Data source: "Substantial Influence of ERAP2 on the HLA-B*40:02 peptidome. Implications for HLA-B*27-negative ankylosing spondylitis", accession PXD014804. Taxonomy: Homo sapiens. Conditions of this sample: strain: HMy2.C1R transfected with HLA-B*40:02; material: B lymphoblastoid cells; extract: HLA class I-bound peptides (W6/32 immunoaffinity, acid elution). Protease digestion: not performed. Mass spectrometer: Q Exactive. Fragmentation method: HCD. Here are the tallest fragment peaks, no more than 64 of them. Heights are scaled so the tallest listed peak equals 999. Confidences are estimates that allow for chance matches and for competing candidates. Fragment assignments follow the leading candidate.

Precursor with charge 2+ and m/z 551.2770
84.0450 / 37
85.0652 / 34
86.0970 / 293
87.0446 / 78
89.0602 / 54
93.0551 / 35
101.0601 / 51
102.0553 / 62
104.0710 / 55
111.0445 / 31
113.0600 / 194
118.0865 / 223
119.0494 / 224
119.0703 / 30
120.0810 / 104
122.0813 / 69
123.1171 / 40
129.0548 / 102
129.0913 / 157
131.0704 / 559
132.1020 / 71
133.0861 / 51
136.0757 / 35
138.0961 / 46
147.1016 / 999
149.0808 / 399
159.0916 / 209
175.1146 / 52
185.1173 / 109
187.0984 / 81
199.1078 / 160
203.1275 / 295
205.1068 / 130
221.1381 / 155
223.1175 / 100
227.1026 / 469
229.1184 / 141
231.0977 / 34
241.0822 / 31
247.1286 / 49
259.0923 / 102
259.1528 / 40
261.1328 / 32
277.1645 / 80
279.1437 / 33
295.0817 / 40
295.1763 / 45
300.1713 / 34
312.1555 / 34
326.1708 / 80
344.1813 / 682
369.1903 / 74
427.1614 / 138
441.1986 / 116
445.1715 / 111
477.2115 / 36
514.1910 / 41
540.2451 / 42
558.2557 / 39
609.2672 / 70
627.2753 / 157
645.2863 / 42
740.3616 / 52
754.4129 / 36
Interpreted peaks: imm E-H2O = 84.05, imm L/I = 86.10, a_1 = 102.06, y_1 = 118.09, imm W = 159.09, y_2-H2O = 229.12, a_2 = 231.10, b_2-H2O = 241.08, y_2 = 247.13, b_2 = 259.09, y_3-H2O = 326.17, y_3 = 344.18, b_3-H2O = 427.16, b_3 = 445.17, b_4-H2O = 540.25, b_4 = 558.26, b_5-H2O = 627.28, b_5 = 645.29, b_6-H2O = 740.36
Best match: EEWLSIPEV
Chance of being right: 0.99
Mods: none; Monoisotopic mass: 1100.5390 Da; Matched intensity: 31%; Bonds covered: 7 of 8; Measured neutral mass: 1100.539 Da; Order taken from the database: none